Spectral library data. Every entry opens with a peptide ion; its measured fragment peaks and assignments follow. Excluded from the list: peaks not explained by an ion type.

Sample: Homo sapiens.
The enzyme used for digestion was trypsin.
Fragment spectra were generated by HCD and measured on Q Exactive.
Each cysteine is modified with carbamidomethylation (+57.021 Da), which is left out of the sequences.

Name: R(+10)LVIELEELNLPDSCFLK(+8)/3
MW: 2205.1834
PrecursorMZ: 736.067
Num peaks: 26
102.055 39 Imm-E
120.081 12 Imm-F
155.127 9 y1
200.139 10 int(LN-28)
213.086 9 int(PD)
225.123 8 int(IE-18)
228.134 19 int(LN)
243.133 10 int(IE)
259.092 11 int(EE)
300.118 9 int(PDS)
437.714 23 y7^2
460.148 10 int(PDSC)
492.352 11 b4
607.215 10 int(PDSCF)
621.394 41 b5
662.340 23 y5
666.891 10 b11^2
777.367 11 y6
863.521 46 b7
874.420 100 y7
964.566 16 a8
987.509 10 y8
992.563 69 b8
1101.541 12 y9
1105.646 15 b9
1219.692 30 b10
P(correct): 99%

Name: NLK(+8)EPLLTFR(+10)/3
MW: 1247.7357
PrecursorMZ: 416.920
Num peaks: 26
120.081 46 Imm-F
183.149 8 int(PL-28)
185.127 59 y1
200.139 38 a2
211.144 8 int(PL)
221.128 26 int(TF-28)
228.134 15 b2
248.149 10 int(K(+8)E-18)
249.123 11 int(TF)
266.157 10 int(K(+8)E)
332.195 29 y2
345.200 10 int(K(+8)EP-18)
347.216 14 b3-17
363.211 9 int(K(+8)EP)
364.244 9 b3
433.243 100 y3
475.275 13 b4-18
476.256 8 b4-17
476.296 7 int(LK(+8)EP)
493.285 40 b4
528.313 20 y4-18
546.327 91 y4
590.338 19 b5
659.410 8 y5
703.420 7 b6
756.464 14 y6
P(correct): 99%

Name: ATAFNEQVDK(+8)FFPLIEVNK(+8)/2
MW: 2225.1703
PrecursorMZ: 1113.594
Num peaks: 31
120.081 51 Imm-F
137.116 69 y1-18
155.081 22 b2-18
155.127 26 y1
183.149 22 int(PL-28)
211.144 38 int(PL)
226.118 58 b3-18
243.133 16 int(IE)
244.092 14 int(NE)
244.128 13 b3
252.142 29 y2-17
262.118 12 int(FN)
269.169 100 y2
324.227 16 int(PLI)
368.237 43 y3
372.149 18 int(NEQ)
373.190 29 b4-18
453.270 34 int(PLIE)
479.269 24 y4-18
497.279 64 y4
610.364 21 y5
617.258 15 b6-17
634.283 15 b6
820.499 68 y7
844.387 15 b8-17
967.570 25 y8
1242.594 12 b11-17
1250.745 14 y10
1259.619 23 b11
1365.776 20 y11
1406.683 27 b12
P(correct): 99%